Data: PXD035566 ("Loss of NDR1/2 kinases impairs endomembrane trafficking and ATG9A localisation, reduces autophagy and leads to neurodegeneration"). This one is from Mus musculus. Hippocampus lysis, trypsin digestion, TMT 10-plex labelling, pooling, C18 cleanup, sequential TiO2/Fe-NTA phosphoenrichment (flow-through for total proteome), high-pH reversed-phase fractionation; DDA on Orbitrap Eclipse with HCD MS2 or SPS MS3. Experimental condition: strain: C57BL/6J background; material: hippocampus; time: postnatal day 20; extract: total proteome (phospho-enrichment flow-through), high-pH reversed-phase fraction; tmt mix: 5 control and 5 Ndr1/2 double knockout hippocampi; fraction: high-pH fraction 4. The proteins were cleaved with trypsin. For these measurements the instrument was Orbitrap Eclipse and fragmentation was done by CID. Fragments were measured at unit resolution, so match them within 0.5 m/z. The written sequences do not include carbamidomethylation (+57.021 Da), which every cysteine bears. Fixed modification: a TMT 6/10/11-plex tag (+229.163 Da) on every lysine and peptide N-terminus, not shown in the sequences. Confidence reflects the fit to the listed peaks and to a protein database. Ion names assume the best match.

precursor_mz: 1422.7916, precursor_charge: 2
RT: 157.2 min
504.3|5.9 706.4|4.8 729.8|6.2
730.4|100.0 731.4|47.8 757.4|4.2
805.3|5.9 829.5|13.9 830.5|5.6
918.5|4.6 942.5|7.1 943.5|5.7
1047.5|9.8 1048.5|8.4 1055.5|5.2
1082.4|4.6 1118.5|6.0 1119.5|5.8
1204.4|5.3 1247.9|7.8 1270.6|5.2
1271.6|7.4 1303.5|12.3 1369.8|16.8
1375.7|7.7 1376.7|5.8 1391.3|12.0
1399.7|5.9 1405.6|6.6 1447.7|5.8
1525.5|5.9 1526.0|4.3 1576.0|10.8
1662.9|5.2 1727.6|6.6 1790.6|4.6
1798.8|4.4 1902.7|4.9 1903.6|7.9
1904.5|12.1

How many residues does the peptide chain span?
Peptide length = 21 residues.

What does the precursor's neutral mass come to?
Computed: 2843.569 Da. Method: (m/z − 1.00728) × 2.

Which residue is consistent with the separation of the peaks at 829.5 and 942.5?
Peak-to-peak difference 113.0; matches leucine or isoleucine (L/I), residue mass 113.1.

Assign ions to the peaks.
504.3 y2
730.4 y4
829.5 y5
942.5 y6
1270.6 y9
706.4 b4
805.3 b5
918.5 b6
1047.5 b7
1118.5 b8
1375.7 b10
731.4 y4+i
830.5 y5+i
1376.7 b10+i

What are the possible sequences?
FLSEVLEAQEAQSQLLVPEQK (confident)

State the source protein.
Inositol polyphosphate 5-phosphatase OCRL (Ocrl, Q6NVF0), residues 107 to 127.